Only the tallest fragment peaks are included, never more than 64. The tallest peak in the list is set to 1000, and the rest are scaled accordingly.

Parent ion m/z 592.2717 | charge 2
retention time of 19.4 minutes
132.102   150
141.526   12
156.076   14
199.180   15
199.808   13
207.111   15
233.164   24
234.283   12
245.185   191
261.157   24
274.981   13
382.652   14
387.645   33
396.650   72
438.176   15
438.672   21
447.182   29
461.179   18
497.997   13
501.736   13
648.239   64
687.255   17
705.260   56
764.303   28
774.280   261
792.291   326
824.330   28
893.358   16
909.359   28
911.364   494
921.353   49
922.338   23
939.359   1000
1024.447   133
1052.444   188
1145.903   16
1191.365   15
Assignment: DRC(cam)SEGSFLL
Probability: 99%
Modified residues: carbamidomethylation on C3 | Bonds covered: 5 of 9 | Neutral mass: 1182.529 Da | Order taken from the database: D1-E5
Annotated peaks:
132.102   150 (y1+)
141.526   12 (?)
156.076   14 (?)
199.180   15 (?)
199.808   13 (?)
207.111   15 (?)
233.164   24 (internal FL-CO)
234.283   12 (?)
245.185   191 (y2+)
261.157   24 (internal FL)
274.981   13 (?)
382.652   14 (?)
387.645   33 (b7-H2O++)
396.650   72 (b7++)
438.176   15 (?)
438.672   21 (?)
447.182   29 (?)
461.179   18 (b8-H2O++)
497.997   13 (?)
501.736   13 (?)
648.239   64 (b5+)
687.255   17 (b6-H2O+)
705.260   56 (b6+)
764.303   28 (?)
774.280   261 (b7-H2O+)
792.291   326 (b7+)
824.330   28 (?)
893.358   16 (?)
909.359   28 (?)
911.364   494 (a8+)
921.353   49 (b8-H2O+)
922.338   23 (b8-NH3+)
939.359   1000 (b8+)
1024.447   133 (a9+)
1052.444   188 (b9+)
1145.903   16 (?)
1191.365   15 (?)

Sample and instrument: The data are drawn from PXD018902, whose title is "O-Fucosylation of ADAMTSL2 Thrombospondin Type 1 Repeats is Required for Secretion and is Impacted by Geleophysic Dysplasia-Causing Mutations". Sample from Mus musculus. Sample conditions: strain: HEK293T (expression host); material: purified recombinant ADAMTSL2-Myc-6xHis protein. The proteins were cleaved with chymotrypsin. The fragmentation method was HCD, and the measurements were made on Q Exactive.